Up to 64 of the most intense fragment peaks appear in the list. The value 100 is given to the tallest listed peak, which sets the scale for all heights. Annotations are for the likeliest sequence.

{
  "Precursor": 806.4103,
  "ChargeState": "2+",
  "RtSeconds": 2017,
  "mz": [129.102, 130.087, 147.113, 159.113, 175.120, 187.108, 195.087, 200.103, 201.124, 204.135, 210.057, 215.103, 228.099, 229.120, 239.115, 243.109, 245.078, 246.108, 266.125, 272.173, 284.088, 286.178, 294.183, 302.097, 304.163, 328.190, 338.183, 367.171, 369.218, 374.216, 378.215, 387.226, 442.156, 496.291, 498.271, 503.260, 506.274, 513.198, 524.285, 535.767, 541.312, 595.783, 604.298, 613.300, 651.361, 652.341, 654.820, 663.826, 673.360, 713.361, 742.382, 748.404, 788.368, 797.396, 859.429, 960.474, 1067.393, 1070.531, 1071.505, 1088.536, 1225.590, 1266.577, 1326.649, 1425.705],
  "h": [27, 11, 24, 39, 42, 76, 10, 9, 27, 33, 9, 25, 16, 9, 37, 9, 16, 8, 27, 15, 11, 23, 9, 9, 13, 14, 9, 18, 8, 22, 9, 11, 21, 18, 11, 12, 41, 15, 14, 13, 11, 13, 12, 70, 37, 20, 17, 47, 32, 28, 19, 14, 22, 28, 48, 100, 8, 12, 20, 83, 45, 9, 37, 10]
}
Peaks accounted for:
960.474  y(9)
1088.536  y(10)
187.108  b(2)
613.300  y(11)²⁺
859.429  y(8)
663.826  y(12)²⁺
1225.590  y(11)
175.120  y(1)
506.274  b(5)-H2O
159.113  a(2)
239.115  TH internal
1326.649  y(12)
673.360  y(6)
797.396  precursor-H2O²⁺
713.361  y(13)²⁺
266.125  HQ internal
201.124  VT internal
286.178  b(3)
374.216  y(3)
1071.505  y(10)-NH3
652.341  b(6)
496.291  a(5)
367.171  THQ internal
654.820  y(12)-H2O²⁺
524.285  b(5)
535.767  y(10)-H2O²⁺
503.260  y(4)
604.298  y(11)-H2O²⁺
1070.531  y(10)-H2O
387.226  b(4)
1425.705  y(13)
338.183  VTH internal
200.103  QA internal
369.218  b(4)-H2O
Likeliest peptide: SVVTHQTGEGIEQAR, probability 99%
Molecular formula: C66H110N22O25; Monoisotopic mass: 1610.8012 Da; Error: +3.0 ppm; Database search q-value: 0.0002; Measured neutral mass: 1610.806 Da; Order not fixed by the main ion series: S1-V2, G8-E9, G10-I11, Q13-A14

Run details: The study covers Caenorhabditis elegans and Homo sapiens. Digestion protease: trypsin. Mass spectrometer: Q Exactive HF. Fragmentation method: HCD.